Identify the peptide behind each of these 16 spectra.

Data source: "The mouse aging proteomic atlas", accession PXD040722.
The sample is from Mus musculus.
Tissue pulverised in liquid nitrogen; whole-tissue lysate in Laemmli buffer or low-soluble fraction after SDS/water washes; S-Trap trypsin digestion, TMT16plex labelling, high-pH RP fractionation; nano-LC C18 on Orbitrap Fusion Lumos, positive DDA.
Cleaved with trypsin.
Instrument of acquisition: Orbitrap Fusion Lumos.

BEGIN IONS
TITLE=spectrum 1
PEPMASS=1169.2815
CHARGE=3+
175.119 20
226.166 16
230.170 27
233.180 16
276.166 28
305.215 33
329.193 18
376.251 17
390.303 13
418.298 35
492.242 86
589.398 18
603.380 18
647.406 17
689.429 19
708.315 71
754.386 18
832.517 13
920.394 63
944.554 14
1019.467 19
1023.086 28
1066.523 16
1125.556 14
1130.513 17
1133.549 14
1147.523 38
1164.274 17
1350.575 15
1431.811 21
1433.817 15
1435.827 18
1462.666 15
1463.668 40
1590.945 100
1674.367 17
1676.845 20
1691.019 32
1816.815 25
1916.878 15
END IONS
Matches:
1. (tmtpro)-LGQGGVQK(tmtpro)VDVPAADLSDQVPDTDSETR [0.90]
Fragment ions:
  175.119 y(1)
  276.166 y(2)
  305.215 tag ion
  390.303 a(1)
  418.298 b(1)
  492.242 y(4)
  603.380 b(3)
  647.406 internal K(tmtpro)VD
  708.315 y(6)
  920.394 y(8)
  944.554 b(7)
  1019.467 y(9)
  1147.523 y(10)
  1462.666 y(13)
  1590.945 b(10)
  1816.815 y(17)

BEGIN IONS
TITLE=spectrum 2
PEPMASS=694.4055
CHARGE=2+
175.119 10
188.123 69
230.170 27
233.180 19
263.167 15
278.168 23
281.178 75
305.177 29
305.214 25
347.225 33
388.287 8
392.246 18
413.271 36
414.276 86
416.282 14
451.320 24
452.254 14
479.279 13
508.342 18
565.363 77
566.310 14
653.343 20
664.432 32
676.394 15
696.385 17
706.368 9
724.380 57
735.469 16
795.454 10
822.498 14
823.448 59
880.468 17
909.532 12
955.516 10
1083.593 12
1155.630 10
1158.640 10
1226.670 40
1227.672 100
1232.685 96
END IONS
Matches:
1. (tmtpro)-SSSSAVGGK(tmtpro) [0.99]
Fragment ions:
  305.214 tag ion
  392.246 b(1)
  451.320 y(1)
  479.279 b(2)
  508.342 y(2)
  565.363 y(3)
  566.310 b(3)
  653.343 b(4)
  664.432 y(4)
  696.385 a(5)
  706.368 b(5)-H2O
  724.380 b(5)
  735.469 y(5)
  795.454 a(6)
  822.498 y(6)
  823.448 b(6)
  880.468 b(7)
  909.532 y(7)

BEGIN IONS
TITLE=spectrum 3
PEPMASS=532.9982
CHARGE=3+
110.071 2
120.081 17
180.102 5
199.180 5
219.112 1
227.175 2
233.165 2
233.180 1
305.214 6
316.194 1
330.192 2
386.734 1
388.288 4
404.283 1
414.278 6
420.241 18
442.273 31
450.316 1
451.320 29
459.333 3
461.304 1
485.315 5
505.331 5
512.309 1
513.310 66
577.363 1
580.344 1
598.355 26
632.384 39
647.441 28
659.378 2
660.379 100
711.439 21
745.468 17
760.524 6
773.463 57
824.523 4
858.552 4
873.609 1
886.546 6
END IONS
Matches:
1. (tmtpro)-HAFLILM(ox)K(tmtpro) [0.99]
Fragment ions:
  110.071 immonium H
  120.081 immonium F
  199.180 internal LI-CO
  219.112 internal AF
  227.175 internal LI
  305.214 tag ion
  414.278 a(1)
  442.273 b(1)
  451.320 y(1)
  485.315 a(2)
  513.310 b(2)
  580.344 y(2)-H2O
  598.355 y(2)
  632.384 a(3)
  647.441 y(3)-CH4SO
  660.379 b(3)
  711.439 y(3)
  745.468 a(4)
  760.524 y(4)-CH4SO
  773.463 b(4)
  824.523 y(4)
  858.552 a(5)
  873.609 y(5)-CH4SO
  886.546 b(5)

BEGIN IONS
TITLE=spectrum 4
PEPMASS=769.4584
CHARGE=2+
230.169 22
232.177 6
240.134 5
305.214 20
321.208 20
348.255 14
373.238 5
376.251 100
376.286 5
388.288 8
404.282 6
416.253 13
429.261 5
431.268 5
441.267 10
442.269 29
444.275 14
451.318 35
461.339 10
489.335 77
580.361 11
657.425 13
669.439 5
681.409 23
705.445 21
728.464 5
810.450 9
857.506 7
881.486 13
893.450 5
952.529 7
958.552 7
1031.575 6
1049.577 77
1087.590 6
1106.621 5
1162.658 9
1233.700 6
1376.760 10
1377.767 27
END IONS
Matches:
1. (tmtpro)-ALPAAETEK(tmtpro) [0.99]
Fragment ions:
  240.134 internal PAA
  305.214 tag ion
  348.255 a(1)
  376.251 b(1)
  451.318 y(1)
  461.339 a(2)
  489.335 b(2)
  580.361 y(2)
  657.425 b(4)
  681.409 y(3)
  728.464 b(5)
  810.450 y(4)
  857.506 b(6)
  881.486 y(5)
  952.529 y(6)
  958.552 b(7)
  1031.575 y(7)-H2O
  1049.577 y(7)
  1087.590 b(8)
  1162.658 y(8)

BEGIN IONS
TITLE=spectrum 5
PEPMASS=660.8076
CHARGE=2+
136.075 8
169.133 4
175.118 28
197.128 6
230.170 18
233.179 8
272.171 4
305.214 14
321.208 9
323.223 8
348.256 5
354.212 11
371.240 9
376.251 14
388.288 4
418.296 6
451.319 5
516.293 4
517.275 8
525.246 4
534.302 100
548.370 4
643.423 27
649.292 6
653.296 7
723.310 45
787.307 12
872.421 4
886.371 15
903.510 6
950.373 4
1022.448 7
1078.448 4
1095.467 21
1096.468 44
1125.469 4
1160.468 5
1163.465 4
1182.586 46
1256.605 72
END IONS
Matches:
1. [+304.2071]-AC[+45.9877]M[+15.9949]DYPVR [0.90]
Fragment ions:
  136.075 immonium Y
  175.118 y(1)
  305.214 tag ion
  348.256 a(1)
  354.212 y(3)-NH3
  371.240 y(3)
  376.251 b(1)
  516.293 y(4)-H2O
  517.275 y(4)-NH3
  525.246 b(2)
  534.302 y(4)
  723.310 b(4)-CH4SO
  787.307 b(4)
  886.371 b(5)-CH4SO
  950.373 b(5)

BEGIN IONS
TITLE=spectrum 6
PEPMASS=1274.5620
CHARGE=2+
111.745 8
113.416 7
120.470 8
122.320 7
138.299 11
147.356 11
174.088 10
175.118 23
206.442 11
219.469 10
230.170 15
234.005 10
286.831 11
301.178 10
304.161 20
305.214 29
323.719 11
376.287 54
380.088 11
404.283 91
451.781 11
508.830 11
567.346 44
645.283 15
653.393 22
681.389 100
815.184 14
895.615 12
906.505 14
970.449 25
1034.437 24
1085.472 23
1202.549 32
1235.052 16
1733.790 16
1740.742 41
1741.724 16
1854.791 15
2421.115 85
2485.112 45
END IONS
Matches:
1. (tmtpro)-VYNPQNAEDDM(ox)IEM(ox)EEER [0.90]
Fragment ions:
  175.118 y(1)
  304.161 y(2)
  305.214 tag ion
  376.287 a(1)
  404.283 b(1)
  567.346 b(2)
  645.283 y(5)-CH4SO
  653.393 a(3)
  681.389 b(3)
  906.505 b(5)

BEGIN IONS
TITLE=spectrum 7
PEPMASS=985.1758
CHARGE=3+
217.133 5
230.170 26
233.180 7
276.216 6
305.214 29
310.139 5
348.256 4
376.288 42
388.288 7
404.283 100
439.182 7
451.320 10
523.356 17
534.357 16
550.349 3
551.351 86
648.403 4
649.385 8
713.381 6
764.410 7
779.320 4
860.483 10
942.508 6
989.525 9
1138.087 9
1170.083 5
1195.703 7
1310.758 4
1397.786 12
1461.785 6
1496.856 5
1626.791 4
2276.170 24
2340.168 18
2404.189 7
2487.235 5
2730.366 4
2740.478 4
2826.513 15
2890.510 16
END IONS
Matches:
1. (tmtpro)-VFPPDEM(ox)EQVSNK(tmtpro)DDM(ox)K(tmtpro) [0.99]
Fragment ions:
  305.214 tag ion
  310.139 internal PPD
  376.288 a(1)
  404.283 b(1)
  439.182 internal PPDE
  451.320 y(1)
  523.356 a(2)
  534.357 y(2)-CH4SO
  551.351 b(2)
  648.403 b(3)
  649.385 y(3)-CH4SO
  713.381 y(3)
  764.410 y(4)-CH4SO
  860.483 b(5)
  989.525 b(6)
  1310.758 y(6)-CH4SO
  1397.786 y(7)-CH4SO
  1461.785 y(7)
  1496.856 y(8)-CH4SO

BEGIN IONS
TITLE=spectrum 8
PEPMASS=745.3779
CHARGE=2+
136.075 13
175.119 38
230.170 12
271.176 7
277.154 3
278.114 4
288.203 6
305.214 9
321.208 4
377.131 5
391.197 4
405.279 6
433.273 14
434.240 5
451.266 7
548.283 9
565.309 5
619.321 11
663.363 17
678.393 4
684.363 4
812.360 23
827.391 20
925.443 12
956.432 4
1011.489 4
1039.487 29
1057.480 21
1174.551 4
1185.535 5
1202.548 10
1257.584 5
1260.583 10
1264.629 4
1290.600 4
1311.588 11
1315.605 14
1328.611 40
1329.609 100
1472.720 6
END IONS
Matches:
1. [+304.2071]-QTEC[+45.9877]LNYIR [0.90]
Fragment ions:
  136.075 immonium Y
  175.119 y(1)
  271.176 y(2)-NH3
  277.154 internal YI
  278.114 internal NY
  288.203 y(2)
  305.214 tag ion
  377.131 internal C[+45.9877]LN
  391.197 internal LNY
  405.279 a(1)
  433.273 b(1)
  434.240 y(3)-NH3
  451.266 y(3)
  548.283 y(4)-NH3
  565.309 y(4)
  663.363 b(3)
  678.393 y(5)
  812.360 b(4)
  827.391 y(6)
  925.443 b(5)
  956.432 y(7)
  1011.489 a(6)
  1039.487 b(6)
  1057.480 y(8)
  1174.551 a(7)
  1202.548 b(7)

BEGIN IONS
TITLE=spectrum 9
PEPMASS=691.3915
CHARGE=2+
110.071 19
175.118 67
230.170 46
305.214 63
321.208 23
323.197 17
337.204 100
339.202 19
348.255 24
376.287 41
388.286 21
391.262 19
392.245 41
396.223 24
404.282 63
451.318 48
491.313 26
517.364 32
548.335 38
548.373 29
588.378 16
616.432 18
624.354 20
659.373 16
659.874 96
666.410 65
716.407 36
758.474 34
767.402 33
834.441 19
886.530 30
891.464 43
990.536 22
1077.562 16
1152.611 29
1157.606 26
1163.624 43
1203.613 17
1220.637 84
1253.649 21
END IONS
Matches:
1. (tmtpro)-SVGPLQYASR [0.99]
Fragment ions:
  175.118 y(1)
  305.214 tag ion
  339.202 internal PLQ
  392.245 b(1)
  396.223 internal GPLQ
  491.313 b(2)
  548.335 b(3)
  758.474 b(5)
  834.441 y(7)
  886.530 b(6)
  891.464 y(8)
  990.536 y(9)

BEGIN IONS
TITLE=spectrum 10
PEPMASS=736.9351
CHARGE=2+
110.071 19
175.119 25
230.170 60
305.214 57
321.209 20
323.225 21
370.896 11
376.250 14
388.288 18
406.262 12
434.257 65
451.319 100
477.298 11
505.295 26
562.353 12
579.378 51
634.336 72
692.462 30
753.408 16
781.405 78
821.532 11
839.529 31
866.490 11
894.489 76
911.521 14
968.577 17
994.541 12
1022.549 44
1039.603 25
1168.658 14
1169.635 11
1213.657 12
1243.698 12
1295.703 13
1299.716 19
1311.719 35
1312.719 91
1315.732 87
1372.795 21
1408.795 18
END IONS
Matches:
1. (tmtpro)-EAEFLQK(tmtpro) [0.99]
Fragment ions:
  305.214 tag ion
  406.262 a(1)
  434.257 b(1)
  451.319 y(1)
  477.298 a(2)
  505.295 b(2)
  562.353 y(2)-NH3
  579.378 y(2)
  634.336 b(3)
  692.462 y(3)
  753.408 a(4)
  781.405 b(4)
  839.529 y(4)
  866.490 a(5)
  894.489 b(5)
  968.577 y(5)
  1022.549 b(6)
  1039.603 y(6)

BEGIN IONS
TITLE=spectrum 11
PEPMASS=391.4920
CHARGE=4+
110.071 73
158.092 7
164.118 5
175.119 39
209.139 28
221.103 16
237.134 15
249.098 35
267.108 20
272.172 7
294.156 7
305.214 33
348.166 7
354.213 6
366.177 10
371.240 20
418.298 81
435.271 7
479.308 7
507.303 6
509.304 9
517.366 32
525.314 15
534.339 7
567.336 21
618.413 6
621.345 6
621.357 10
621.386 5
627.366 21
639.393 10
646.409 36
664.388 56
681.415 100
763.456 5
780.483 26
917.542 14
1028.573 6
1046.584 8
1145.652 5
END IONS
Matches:
1. (tmtpro)-LVEHVPGRPVR [0.99]
Fragment ions:
  110.071 immonium H
  158.092 y(1)-NH3
  175.119 y(1)
  209.139 internal HV-CO
  237.134 internal HV
  249.098 internal EH-H2O
  267.108 internal EH
  305.214 tag ion
  348.166 internal VEH-H2O
  354.213 y(3)-NH3
  366.177 internal VEH
  371.240 y(3)
  418.298 b(1)
  507.303 internal PGRPV
  517.366 b(2)
  567.336 y(5)-NH3
  618.413 a(3)
  646.409 b(3)
  664.388 y(6)-NH3
  681.415 y(6)
  763.456 y(7)-NH3
  780.483 y(7)
  917.542 y(8)
  1028.573 y(9)-H2O
  1046.584 y(9)
  1145.652 y(10)

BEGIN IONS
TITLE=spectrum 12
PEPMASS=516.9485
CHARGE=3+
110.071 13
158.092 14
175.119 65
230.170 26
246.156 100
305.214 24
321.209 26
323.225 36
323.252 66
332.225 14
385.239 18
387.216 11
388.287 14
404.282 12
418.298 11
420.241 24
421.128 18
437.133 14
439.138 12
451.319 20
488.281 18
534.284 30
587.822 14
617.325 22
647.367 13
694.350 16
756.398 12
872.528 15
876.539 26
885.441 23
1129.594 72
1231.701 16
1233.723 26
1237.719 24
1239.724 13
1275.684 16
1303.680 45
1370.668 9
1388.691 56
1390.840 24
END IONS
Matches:
1. (tmtpro)-DNLERELEAR [0.99]
Fragment ions:
  158.092 y(1)-NH3
  175.119 y(1)
  246.156 y(2)
  305.214 tag ion
  387.216 y(6)^2
  420.241 b(1)
  488.281 y(4)
  534.284 b(2)
  587.822 b(7)^2
  617.325 y(5)
  647.367 b(3)
  756.398 y(6)-NH3
  885.441 y(7)-NH3
  1129.594 y(9)
  1275.684 a(8)
  1303.680 b(8)

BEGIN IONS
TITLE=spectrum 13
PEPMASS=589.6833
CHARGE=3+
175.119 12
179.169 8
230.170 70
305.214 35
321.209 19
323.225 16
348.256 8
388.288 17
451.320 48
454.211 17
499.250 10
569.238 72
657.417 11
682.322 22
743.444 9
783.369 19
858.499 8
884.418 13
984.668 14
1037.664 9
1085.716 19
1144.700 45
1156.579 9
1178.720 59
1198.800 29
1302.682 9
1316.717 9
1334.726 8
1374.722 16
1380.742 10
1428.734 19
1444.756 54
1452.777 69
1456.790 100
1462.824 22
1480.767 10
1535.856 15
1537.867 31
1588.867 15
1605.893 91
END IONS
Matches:
1. [+304.2071]-C[+45.9877]DLTTK[+304.2071]K[+304.2071] [0.90]
Fragment ions:
  305.214 tag ion
  451.320 y(1)
  454.211 b(1)
  569.238 b(2)
  657.417 y(6)^2
  682.322 b(3)
  783.369 b(4)
  884.418 b(5)
  984.668 y(3)
  1085.716 y(4)
  1198.800 y(5)
  1316.717 b(6)

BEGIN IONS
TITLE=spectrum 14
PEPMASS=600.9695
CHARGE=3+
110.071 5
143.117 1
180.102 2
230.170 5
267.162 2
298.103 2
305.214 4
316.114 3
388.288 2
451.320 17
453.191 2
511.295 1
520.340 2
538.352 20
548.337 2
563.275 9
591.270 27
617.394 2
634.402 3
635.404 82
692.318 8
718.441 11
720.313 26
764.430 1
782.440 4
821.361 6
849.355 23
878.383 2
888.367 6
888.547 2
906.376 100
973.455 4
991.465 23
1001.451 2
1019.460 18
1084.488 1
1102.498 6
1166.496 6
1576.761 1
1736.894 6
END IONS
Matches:
1. [+304.2071]-C[+45.9877]HEEGLM[+15.9949]PSK[+304.2071] [0.90]
Fragment ions:
  110.071 immonium H
  298.103 internal EEG-H2O
  305.214 tag ion
  316.114 internal EEG
  451.320 y(1)
  520.340 y(2)-H2O
  538.352 y(2)
  563.275 a(2)
  591.270 b(2)
  617.394 y(3)-H2O
  635.404 y(3)
  692.318 a(3)
  718.441 y(4)-CH4SO
  720.313 b(3)
  764.430 y(4)-H2O
  782.440 y(4)
  821.361 a(4)
  849.355 b(4)
  878.383 a(5)
  888.367 b(5)-H2O
  888.547 y(6)-CH4SO
  906.376 b(5)
  991.465 a(6)
  1001.451 b(6)-H2O
  1019.460 b(6)
  1102.498 b(7)-CH4SO
  1166.496 b(7)

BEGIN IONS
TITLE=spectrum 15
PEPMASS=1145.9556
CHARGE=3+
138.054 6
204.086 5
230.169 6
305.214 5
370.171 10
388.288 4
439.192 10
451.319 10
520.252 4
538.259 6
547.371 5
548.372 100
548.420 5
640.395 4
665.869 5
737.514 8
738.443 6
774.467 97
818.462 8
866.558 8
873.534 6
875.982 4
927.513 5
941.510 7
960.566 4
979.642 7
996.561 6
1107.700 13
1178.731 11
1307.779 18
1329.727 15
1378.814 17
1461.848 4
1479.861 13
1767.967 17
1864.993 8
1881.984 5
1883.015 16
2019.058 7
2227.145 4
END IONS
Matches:
1. (tmtpro)-K(tmtpro)ELQAEATSSNNPGAPGTNSVPEPK(tmtpro) [0.99]
Fragment ions:
  305.214 tag ion
  370.171 internal PGTN
  451.319 y(1)
  548.372 y(2)
  737.514 b(1)
  774.467 y(4)
  818.462 b(10)-H2O^2
  866.558 b(2)
  873.534 y(5)
  875.982 b(11)-NH3^2
  941.510 b(12)^2
  960.566 y(6)
  979.642 b(3)
  1107.700 b(4)
  1178.731 b(5)
  1307.779 b(6)
  1329.727 y(10)
  1378.814 b(7)
  1461.848 b(8)-H2O
  1479.861 b(8)
  1767.967 b(11)
  1864.993 b(12)-NH3
  2019.058 b(14)-NH3

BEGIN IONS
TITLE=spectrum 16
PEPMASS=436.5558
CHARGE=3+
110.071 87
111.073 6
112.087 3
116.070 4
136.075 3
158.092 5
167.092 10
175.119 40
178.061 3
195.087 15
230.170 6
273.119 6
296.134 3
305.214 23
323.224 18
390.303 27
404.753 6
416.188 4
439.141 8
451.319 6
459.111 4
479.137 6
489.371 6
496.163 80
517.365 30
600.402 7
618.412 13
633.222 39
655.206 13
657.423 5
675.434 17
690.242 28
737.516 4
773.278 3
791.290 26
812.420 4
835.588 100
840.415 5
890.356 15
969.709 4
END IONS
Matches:
1. [+304.2071]-LVTGHGC[+45.9877]DR [0.90]
Fragment ions:
  110.071 immonium H
  111.073 immonium H M+1
  112.087 immonium R-NH3
  158.092 y(1)-NH3
  167.092 internal GH-CO
  175.119 y(1)
  195.087 internal GH
  273.119 y(2)-NH3
  296.134 internal TGH
  305.214 tag ion
  390.303 a(1)
  439.141 y(3)
  459.111 internal HGC[+45.9877]D
  479.137 y(4)-NH3
  489.371 a(2)
  496.163 y(4)
  517.365 b(2)
  600.402 b(3)-H2O
  618.412 b(3)
  633.222 y(5)
  657.423 b(4)-H2O
  675.434 b(4)
  690.242 y(6)
  773.278 y(7)-H2O
  791.290 y(7)
  890.356 y(8)